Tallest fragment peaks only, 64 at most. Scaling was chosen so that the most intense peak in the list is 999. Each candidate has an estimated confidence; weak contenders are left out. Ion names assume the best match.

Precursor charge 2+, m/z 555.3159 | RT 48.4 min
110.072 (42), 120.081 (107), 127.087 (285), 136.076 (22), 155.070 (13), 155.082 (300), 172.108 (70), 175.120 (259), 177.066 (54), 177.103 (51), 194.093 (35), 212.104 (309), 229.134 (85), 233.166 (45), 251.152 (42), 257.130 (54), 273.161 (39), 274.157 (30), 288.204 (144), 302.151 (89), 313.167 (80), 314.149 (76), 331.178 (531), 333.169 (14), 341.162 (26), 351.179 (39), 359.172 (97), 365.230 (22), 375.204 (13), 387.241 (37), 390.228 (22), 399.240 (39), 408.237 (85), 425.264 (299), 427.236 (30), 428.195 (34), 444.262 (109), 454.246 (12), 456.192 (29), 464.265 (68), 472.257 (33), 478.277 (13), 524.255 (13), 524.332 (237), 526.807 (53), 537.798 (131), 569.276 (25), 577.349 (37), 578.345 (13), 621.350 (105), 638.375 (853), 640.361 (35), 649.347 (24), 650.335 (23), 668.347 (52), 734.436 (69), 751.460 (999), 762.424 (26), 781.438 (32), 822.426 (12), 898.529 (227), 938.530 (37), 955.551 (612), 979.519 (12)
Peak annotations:
| m/z | ion |
|---|---|
| 175.12 | y1 +R |
| 288.20 | y2 +L |
| 425.26 | y3 +H |
| 524.33 | y4 +V |
| 638.38 | y5 +N |
| 751.46 | y6 +I |
| 898.53 | y7 +F |
| 955.55 | y8 +G |
| 478.28 | y8++ |
| 526.81 | y9++ +P |
| 155.08 | b2 +GP |
| 212.10 | b3 +G |
| 359.17 | b4 +F |
| 472.26 | b5 +I |
| 822.43 | b8 +NVH |
| 408.24 | y3-NH3 |
| 621.35 | y5-NH3 |
| 734.44 | y6-NH3 |
| 938.53 | y8-NH3 |
| 194.09 | b3-H2O |
| 341.16 | b4-H2O |
| 454.25 | b5-H2O |
| 569.28 | b6-NH3 |
| 668.35 | b7-NH3 |
| 127.09 | a2 |
| 331.18 | a4 |
| 444.26 | a5 |
| 251.15 | int(HL) |
| 302.15 | int(PGF) |
| 351.18 | int(NVH) |
| 375.20 | int(FIN) |
| 464.27 | int(INVH) |
| 110.07 | imm. H |
| 120.08 | imm. F |
Candidate: GPGFINVHLR, 99%
Modified residues: none
Calculated monoisotopic mass: 1108.6142 Da
Bond coverage: 9 of 9
Residues the ladder does not order: none

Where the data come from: The analysed material came from Homo sapiens. How were the ions fragmented? By HCD.